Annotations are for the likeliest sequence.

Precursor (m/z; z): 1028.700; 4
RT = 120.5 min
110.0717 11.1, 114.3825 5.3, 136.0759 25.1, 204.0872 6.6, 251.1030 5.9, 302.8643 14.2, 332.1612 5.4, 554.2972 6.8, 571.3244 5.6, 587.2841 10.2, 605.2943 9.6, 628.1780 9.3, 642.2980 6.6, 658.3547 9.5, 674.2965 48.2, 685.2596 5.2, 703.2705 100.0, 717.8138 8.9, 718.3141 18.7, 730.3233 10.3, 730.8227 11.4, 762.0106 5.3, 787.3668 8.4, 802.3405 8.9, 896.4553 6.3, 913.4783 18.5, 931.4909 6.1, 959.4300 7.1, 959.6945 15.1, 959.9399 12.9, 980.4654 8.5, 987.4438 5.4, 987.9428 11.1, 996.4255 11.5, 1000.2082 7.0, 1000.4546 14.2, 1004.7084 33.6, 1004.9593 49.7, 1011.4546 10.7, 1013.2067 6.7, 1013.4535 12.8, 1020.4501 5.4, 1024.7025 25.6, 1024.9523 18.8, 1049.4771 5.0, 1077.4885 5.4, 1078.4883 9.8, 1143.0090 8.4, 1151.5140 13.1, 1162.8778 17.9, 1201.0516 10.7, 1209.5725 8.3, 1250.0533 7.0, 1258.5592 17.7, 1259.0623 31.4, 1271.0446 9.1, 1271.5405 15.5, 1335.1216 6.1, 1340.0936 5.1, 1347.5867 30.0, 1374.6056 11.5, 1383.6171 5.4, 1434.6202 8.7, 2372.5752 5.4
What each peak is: y5 at 571.3244; y6 +S at 658.3547; y12 at 1347.5867; y12²⁺ at 674.2965; y13 +S at 1434.6202; y13²⁺ at 717.8138; b5 at 628.1780; b14²⁺ at 730.3233; b19²⁺ at 987.4438; y5-NH3 at 554.2972; y12-CH4SO²⁺ at 642.2980; b21-H2O²⁺ at 1077.4885; b26-NH3²⁺ at 1374.6056; imm. H at 110.0717; imm. Y at 136.0759; b14²⁺ 13C at 730.8227; b19²⁺ 13C at 987.9428
Hits: {"[Gln->pyro-Glu]-QS[Phospho]PDHPTVGAGVLHITENGPTEVDYSPSDM[Oxidation]QDSSLSHK": "55%"}
Measured neutral mass: 4110.771 Da

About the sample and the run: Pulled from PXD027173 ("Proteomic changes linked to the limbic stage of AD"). The sample was obtained from Homo sapiens. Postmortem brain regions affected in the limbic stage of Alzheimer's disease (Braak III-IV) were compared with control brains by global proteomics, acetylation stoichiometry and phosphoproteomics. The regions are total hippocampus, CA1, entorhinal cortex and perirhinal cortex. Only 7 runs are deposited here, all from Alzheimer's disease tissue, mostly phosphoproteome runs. The sample: material: brain tissue, entorhinal cortex; clinical group: Alzheimer's disease (Braak stage III-IV); extract: Fe(III)-IMAC phosphopeptide enrichment. The sample was digested using trypsin. Acquisition details: instrument Q Exactive HF, fragmentation HCD.